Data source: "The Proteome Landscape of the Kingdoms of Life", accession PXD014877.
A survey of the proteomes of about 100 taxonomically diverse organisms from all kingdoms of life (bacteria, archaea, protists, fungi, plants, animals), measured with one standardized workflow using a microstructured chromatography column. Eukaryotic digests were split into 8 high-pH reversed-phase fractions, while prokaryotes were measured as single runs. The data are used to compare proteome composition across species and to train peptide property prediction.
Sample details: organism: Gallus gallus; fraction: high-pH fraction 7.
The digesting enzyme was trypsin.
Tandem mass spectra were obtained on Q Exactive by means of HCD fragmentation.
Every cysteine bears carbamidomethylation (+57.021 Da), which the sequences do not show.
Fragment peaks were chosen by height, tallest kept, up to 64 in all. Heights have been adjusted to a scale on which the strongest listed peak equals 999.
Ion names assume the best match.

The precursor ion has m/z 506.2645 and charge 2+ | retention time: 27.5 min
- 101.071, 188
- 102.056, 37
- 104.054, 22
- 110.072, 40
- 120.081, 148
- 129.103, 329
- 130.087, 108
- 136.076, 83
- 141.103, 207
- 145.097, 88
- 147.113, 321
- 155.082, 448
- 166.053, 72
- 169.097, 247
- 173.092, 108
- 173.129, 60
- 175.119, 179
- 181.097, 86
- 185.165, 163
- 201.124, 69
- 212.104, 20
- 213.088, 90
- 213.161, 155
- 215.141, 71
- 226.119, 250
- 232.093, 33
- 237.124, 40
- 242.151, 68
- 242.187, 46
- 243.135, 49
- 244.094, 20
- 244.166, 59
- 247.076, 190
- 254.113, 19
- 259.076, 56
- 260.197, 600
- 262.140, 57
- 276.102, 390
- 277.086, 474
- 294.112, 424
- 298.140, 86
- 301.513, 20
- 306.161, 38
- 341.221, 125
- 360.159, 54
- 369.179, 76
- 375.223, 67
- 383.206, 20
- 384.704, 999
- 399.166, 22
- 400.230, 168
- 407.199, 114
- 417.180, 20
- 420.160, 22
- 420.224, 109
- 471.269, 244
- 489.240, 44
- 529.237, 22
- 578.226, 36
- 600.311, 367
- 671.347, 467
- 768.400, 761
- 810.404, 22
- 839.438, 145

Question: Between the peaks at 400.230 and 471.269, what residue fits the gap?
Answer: The two peaks differ by 71.039; this matches alanine (A), residue mass 71.037.

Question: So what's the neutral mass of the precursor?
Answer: Computed: 1010.514 Da. Method: (m/z − 1.00728) × 2.

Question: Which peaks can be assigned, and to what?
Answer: 175.119 y1 +R | 400.230 y3 +PQ | 471.269 y4 +A | 600.311 y5 +E | 671.347 y6 +A | 768.400 y7 +P | 384.704 y7^2+ | 839.438 y8 +A | 420.224 y8^2+ | 173.092 b2 +AT | 383.206 y3-NH3 | 155.082 b2-H2O | 226.119 b3-H2O | 145.097 a2 | 141.103 AP-CO internal | 169.097 AP internal | 298.140 PAE internal | 369.179 APAE internal | 101.071 imm. Q | 102.056 imm. E

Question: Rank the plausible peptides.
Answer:
  ATAPAEAPQR	very high, 99%

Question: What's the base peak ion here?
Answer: m/z 384.704 corresponds to y7^2+, i.e. the last 7 residues (PAEAPQR), charge 2+.

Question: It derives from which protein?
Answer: Targeting protein for Xklp2 (RCJMB04_27p20, Q5ZIC6, Gallus gallus), residues 102 to 111 (other genes whose proteins hold it: 1).